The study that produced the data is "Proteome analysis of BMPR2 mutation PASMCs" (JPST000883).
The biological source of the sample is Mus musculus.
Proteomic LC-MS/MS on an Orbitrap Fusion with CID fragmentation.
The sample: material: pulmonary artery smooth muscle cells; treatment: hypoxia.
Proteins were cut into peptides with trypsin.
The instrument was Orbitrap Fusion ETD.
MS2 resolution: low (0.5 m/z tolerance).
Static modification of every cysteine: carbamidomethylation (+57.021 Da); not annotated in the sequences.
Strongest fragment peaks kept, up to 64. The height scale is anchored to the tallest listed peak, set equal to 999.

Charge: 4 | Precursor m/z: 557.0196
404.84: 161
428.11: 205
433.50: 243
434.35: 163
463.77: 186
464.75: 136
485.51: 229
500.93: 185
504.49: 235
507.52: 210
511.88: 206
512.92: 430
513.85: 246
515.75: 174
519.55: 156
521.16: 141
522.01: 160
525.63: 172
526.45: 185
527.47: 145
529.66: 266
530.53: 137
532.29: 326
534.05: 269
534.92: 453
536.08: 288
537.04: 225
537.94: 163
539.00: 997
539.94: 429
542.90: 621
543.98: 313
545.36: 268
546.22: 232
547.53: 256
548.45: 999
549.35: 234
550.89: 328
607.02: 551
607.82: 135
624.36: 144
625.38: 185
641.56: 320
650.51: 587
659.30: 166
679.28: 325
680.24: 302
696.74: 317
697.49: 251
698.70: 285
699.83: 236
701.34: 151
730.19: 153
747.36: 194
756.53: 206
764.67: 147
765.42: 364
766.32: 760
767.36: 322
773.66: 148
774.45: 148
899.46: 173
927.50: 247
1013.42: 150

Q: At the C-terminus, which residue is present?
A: Lysine (K)

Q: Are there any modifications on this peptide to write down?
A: No modification to report.

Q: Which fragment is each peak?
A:
532.29,y4
542.90,b9++
607.02,b10++ or y15+++
650.51,b11++
679.28,y5
696.74,y17+++
730.19,b12++
766.32,y6
767.36,y6 iso1
927.50,b15++
1013.42,y8

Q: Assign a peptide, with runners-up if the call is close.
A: HIRKEEGSFQSCSFCKPK
Estimated confidence: very strong

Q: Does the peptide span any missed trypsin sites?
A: Missed cleavage count: 2; located after R3 and K4.

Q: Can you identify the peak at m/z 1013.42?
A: That's y8 at m/z 1013.42, in other words the last 8 residues (SCSFCKPK), charge 1+.

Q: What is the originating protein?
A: Gremlin-1 (Grem1, O70326), residues 130 to 147.

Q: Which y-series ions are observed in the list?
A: y4, y5, y6, y8 and y17.